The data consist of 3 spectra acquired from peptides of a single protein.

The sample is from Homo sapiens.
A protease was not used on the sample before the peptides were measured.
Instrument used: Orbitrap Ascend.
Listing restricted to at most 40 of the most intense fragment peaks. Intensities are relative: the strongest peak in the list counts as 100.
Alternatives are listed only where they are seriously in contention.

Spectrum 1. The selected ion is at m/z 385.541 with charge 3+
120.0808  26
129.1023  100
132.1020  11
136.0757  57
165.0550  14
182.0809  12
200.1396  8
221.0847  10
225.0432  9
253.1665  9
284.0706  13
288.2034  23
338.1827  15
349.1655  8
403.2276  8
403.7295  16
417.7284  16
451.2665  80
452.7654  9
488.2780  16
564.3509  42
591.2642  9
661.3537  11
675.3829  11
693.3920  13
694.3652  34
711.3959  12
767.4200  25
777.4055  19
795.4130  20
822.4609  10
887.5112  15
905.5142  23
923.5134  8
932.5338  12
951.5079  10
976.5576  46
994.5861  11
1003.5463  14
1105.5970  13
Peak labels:
182.0809 → y1+ +Y
338.1827 → y2+ +R
451.2665 → y3+ +L
564.3509 → y4+ +I
693.3920 → y5+ +E
200.1396 → b2+ +AK
591.2642 → b5+ +MME
675.3829 → y5-H2O+
136.0757 → imm Y
Proposed peptide: AKMMEILRY [near certain]

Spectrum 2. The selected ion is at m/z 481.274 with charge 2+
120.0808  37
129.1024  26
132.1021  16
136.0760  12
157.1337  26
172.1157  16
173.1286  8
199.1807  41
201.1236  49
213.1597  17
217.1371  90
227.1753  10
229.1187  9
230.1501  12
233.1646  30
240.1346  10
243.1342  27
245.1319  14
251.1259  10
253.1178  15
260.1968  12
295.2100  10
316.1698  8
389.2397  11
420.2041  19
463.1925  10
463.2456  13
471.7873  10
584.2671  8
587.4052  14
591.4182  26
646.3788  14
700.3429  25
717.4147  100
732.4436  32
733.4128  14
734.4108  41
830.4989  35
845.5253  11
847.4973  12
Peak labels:
132.1021 → y1+ +L
260.1968 → y2+ +K
389.2397 → y3+ +E
646.3788 → y6+ +SAV
717.4147 → y7+ +A
830.4989 → y8+ +L
245.1319 → b2+ +ML
316.1698 → b3+ +A
217.1371 → a2+
Proposed peptide: MLASAVEKL [near certain]

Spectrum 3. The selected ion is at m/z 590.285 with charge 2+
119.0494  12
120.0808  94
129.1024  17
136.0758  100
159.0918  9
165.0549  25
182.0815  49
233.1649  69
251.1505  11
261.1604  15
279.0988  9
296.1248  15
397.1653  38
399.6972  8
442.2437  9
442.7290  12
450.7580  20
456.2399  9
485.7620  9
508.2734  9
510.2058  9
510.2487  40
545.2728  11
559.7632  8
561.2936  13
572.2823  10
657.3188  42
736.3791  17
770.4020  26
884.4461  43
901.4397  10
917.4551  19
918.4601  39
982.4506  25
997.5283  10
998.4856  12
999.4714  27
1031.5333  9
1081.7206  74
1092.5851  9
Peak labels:
182.0815 → y1+ +Y
296.1248 → y2+ +N
397.1653 → b3+ +MQH
510.2487 → b4+ +I
657.3188 → b5+ +F
770.4020 → b6+ +L
884.4461 → b7+ +N
442.7290 → b7++
998.4856 → b8+ +N
279.0988 → y2-NH3+
233.1649 → int IF-CO
251.1505 → int HI
261.1604 → int IF
120.0808 → imm F
136.0758 → imm Y
Proposed peptide: MQHIFLNNY [near certain]

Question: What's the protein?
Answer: Inositol 1,4,5-trisphosphate-gated calcium channel ITPR3 (ITPR3, Q14573).